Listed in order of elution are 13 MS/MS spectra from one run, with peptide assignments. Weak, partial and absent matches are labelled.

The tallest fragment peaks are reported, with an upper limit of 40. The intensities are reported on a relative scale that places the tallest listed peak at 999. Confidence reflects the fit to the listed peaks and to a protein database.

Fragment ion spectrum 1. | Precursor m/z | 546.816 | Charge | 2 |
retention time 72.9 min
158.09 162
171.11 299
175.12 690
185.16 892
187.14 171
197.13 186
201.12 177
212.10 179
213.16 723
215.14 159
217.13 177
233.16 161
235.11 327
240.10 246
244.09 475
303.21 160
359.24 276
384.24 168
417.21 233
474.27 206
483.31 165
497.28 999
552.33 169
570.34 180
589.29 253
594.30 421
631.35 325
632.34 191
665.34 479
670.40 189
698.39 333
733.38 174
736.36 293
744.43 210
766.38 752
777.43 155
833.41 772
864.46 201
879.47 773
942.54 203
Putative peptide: none found
Precursor neutral mass: 1091.617 Da

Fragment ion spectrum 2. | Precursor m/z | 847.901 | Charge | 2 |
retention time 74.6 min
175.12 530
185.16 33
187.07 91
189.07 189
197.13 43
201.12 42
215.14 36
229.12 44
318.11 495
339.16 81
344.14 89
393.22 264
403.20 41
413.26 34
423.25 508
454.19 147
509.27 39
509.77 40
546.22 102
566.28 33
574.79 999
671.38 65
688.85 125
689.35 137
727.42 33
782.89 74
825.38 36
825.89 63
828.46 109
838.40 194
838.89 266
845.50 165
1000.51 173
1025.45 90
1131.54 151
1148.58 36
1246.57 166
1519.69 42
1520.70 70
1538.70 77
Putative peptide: not identified
Precursor neutral mass: 1693.787 Da

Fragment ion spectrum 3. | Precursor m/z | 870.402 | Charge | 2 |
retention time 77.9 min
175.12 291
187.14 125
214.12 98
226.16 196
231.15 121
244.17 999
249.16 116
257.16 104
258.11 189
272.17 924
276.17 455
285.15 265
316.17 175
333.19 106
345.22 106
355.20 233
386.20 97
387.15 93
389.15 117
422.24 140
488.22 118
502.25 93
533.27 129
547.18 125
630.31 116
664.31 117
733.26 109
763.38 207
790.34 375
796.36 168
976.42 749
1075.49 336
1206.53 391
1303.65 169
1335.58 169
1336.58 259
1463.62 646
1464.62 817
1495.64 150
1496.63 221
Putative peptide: FKGAEMVWC[Carbamidomethyl]QEEPK as its M+1 isotope (90%)
Theoretical neutral mass: 1737.7855 Da
Precursor neutral mass: 1738.789 Da (M+1 peak)
Residues the ladder does not order: P13-K14
Peaks accounted for:
226.16 y2-H2O
244.17 y2
257.16 int(KGA)
258.11 int(QE)
276.17 b2
316.17 b3-NH3
333.19 b3
355.20 y3-H2O
386.20 int(KGAE)
387.15 int(QEE)
389.15 int(GAEM)
502.25 y4
533.27 b5
547.18 int(C[Carbamidomethyl]QEE)
630.31 y5
664.31 b6
763.38 b7
790.34 y6
796.36 y13^2
976.42 y7
1075.49 y8
1206.53 y9
1335.58 y10
1336.58 y10 M+1
1463.62 y12
1464.62 y12 M+1
1495.64 b12
1496.63 b12 M+1

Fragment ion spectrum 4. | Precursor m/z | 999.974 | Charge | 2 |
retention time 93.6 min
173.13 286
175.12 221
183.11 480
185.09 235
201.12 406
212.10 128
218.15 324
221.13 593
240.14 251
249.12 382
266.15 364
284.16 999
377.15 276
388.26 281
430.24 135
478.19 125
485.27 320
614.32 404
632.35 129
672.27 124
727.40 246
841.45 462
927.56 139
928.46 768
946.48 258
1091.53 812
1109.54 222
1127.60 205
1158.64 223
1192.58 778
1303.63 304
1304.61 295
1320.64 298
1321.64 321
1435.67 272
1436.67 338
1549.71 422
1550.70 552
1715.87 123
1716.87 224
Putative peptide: unidentified
Precursor neutral mass: 1997.933 Da

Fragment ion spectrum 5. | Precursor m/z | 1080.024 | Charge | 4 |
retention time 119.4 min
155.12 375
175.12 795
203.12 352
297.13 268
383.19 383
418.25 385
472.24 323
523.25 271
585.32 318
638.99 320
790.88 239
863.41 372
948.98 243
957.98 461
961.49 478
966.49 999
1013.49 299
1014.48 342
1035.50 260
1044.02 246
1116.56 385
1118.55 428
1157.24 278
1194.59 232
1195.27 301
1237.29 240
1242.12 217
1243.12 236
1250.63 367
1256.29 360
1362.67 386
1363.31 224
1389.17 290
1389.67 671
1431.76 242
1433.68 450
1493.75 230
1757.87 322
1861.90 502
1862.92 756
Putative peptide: unknown
Precursor neutral mass: 4316.067 Da

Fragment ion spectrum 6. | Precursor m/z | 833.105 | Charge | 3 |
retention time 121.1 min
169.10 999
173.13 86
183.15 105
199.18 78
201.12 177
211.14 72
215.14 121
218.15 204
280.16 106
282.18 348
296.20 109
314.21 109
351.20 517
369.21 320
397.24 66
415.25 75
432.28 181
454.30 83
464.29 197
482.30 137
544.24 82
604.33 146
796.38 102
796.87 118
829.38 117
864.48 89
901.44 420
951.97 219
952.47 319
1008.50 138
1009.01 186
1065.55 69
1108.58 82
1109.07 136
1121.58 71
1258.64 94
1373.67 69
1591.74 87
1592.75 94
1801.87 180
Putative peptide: unidentified
Precursor neutral mass: 2496.293 Da

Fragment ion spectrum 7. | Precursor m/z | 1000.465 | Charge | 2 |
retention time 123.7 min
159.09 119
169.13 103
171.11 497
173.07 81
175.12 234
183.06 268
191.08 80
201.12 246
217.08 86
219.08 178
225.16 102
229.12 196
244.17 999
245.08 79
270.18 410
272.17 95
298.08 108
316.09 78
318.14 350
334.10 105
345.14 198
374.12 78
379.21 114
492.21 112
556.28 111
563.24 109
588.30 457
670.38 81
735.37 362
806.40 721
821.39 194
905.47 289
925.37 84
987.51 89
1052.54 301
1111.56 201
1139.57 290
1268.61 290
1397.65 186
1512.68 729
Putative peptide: unknown
Precursor neutral mass: 1998.915 Da

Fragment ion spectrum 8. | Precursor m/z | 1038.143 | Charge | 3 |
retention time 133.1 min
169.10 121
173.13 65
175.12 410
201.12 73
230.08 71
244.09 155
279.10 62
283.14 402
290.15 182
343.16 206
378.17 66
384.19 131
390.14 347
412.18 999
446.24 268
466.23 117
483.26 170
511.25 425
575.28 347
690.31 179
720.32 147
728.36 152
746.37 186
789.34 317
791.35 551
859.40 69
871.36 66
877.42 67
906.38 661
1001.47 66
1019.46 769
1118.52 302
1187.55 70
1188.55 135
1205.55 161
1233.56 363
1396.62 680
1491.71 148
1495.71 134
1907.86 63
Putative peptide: unidentified
Precursor neutral mass: 3111.407 Da
Some peaks fit a peptide that may have been co-isolated: ATLEM[Oxidation]ALMGDGVPANEVYDVLDTDEGVDR, charge 3, m/z 1037.81; its peaks: y1 175.12, y2 290.15, y4 446.24, y5 575.28, y6 690.31, y7 791.35, b8 877.42, y8 906.38, y9 1019.46, b12 1205.55, y11 1233.56, y12 1396.62

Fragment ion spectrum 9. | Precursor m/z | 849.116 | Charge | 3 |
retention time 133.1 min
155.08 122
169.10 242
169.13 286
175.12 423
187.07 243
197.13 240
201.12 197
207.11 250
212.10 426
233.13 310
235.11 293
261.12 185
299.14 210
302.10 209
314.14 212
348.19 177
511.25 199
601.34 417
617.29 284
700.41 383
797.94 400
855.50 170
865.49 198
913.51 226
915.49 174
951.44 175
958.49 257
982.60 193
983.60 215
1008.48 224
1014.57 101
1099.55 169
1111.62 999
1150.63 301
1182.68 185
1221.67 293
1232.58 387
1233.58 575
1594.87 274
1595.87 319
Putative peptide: unknown
Precursor neutral mass: 2544.326 Da

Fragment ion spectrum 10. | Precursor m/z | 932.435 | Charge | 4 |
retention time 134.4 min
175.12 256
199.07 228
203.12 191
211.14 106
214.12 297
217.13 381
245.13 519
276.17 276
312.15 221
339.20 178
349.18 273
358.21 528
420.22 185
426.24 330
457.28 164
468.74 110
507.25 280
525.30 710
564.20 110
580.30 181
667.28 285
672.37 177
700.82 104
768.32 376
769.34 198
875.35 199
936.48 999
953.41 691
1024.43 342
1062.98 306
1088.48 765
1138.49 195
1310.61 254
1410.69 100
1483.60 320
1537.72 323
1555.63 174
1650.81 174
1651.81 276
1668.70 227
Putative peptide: not identified
Precursor neutral mass: 3725.711 Da
Some peaks fit a peptide that may have been co-isolated: SPQLVFDDADLDTALPFLVNAGC[Carbamidomethyl]QNAGQTC[Carbamidomethyl]SASSR, charge 4, m/z 932.19; its peaks: y1 175.12, y3 349.18, y4 420.22, b4 426.24, y5 507.25, b5 525.30, y6 667.28, b6 672.37, y9 953.41, b10 1088.48, y11 1138.49, y14 1483.60

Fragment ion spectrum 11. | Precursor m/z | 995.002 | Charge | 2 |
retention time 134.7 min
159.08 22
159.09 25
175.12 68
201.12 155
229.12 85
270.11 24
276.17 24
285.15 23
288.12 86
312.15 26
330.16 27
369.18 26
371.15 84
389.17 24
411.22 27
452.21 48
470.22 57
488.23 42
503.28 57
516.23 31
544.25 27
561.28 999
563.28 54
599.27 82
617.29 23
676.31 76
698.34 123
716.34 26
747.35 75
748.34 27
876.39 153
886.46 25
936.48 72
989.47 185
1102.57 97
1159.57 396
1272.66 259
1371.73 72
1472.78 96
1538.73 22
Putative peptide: unassigned
Precursor neutral mass: 1987.989 Da
Some peaks fit a peptide that may have been co-isolated: DITGETVLGLIEADPMTGR, charge 2, m/z 994.50; its peaks: y1 175.12, b2 229.12, b3 330.16, b5 516.23, y5 561.28, y6 676.31, b7 716.34, y7 747.35, y8 876.39, y9 989.47, y11 1159.57, y12 1272.66, y13 1371.73, y14 1472.78

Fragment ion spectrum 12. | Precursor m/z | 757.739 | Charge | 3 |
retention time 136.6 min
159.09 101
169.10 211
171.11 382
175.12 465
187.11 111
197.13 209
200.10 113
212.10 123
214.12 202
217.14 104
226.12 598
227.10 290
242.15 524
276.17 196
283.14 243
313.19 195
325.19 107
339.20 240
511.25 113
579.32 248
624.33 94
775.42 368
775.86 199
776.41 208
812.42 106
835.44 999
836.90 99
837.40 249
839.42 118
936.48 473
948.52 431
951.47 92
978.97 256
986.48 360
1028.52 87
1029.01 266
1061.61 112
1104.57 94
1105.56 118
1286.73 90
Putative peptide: unknown
Precursor neutral mass: 2270.195 Da

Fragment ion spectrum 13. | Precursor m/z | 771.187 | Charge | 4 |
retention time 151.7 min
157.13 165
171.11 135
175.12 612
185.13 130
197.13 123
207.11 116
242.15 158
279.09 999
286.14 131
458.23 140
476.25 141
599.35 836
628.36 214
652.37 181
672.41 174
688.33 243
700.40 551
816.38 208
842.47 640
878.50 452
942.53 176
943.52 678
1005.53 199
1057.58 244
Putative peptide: none found
Precursor neutral mass: 3080.719 Da

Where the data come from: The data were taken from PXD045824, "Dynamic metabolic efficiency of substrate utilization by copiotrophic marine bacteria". Species listed for the study: Alteromonas macleodii and Ruegeria pomeroyi DSS-3. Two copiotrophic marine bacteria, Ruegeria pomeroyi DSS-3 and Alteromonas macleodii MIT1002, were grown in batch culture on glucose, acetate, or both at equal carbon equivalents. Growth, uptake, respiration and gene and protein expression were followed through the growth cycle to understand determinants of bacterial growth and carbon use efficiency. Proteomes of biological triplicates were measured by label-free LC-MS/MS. Recorded for this sample: strain: DSS-3; material: cells; medium: acetate. Proteins were cut into peptides with trypsin. Source instrument: Orbitrap Fusion.